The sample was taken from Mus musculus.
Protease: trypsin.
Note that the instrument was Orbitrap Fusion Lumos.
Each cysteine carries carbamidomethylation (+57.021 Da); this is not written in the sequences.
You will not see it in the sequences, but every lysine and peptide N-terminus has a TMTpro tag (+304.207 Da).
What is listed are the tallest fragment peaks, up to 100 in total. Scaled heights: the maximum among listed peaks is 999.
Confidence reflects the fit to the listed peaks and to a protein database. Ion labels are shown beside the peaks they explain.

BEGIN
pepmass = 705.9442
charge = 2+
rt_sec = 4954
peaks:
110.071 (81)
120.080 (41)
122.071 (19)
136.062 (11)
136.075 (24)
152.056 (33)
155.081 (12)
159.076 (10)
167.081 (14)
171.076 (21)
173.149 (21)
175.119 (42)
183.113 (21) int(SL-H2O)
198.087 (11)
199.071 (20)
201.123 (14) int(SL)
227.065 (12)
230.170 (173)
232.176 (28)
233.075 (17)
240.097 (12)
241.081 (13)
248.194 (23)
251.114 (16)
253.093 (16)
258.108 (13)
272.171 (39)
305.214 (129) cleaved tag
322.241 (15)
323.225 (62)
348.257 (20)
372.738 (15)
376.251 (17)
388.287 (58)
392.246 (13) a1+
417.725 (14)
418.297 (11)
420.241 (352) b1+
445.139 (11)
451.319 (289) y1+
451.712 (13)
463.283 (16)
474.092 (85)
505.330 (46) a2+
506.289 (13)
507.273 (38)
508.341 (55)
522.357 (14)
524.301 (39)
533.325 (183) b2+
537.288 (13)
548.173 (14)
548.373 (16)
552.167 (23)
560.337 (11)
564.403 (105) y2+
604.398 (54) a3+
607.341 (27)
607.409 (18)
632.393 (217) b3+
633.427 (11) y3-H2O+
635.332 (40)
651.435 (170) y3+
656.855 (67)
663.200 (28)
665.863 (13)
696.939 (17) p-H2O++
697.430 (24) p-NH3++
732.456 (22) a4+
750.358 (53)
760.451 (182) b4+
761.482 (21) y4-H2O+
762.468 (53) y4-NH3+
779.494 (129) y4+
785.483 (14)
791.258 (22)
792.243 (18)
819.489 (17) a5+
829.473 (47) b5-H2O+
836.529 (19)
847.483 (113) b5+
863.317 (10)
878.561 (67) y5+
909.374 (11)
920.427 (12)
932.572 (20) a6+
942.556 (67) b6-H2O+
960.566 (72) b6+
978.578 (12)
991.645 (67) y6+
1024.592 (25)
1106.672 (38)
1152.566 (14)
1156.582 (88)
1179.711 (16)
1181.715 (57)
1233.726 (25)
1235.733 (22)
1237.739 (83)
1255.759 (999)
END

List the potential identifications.
DLVQSLK - 99%

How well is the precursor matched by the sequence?
The m/z calculates to 705.9442, so the error is 0.0 ppm.

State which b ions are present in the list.
b1, b2, b3, b4, b5 and b6.

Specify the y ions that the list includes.
y1, y2, y3, y4, y5 and y6.

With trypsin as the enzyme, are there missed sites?
There are none.